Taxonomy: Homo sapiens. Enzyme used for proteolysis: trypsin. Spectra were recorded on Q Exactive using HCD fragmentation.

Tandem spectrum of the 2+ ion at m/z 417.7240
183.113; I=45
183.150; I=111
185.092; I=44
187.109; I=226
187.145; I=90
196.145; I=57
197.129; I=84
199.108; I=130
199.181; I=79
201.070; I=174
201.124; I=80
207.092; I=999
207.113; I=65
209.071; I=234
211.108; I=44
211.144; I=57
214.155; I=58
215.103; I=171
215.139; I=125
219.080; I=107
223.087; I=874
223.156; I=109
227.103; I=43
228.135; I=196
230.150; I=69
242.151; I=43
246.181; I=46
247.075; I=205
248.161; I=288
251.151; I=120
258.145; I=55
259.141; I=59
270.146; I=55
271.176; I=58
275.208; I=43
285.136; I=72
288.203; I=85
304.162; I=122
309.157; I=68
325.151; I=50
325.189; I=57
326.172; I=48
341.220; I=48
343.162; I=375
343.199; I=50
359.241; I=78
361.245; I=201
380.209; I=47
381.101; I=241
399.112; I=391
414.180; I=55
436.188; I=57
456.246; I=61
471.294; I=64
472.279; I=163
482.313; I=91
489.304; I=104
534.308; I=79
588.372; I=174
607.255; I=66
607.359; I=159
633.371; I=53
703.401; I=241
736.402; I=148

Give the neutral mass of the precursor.
Neutral mass = 2 × (m/z − 1.00728) = 833.433 Da.

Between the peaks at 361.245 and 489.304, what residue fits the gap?
Gap 128.059: glutamine (Q), residue mass 128.059.

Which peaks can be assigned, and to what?
248.16: y2 | 361.25: y3 | 489.30: y4 | 588.37: y5 | 703.40: y6 | 247.08: b2 | 230.15: y2-H2O | 471.29: y4-H2O | 472.28: y4-NH3 | 343.20: y6-H2O++ | 219.08: a2

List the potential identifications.
MDVQLTK
Conf.: 0.99
Other candidates: none close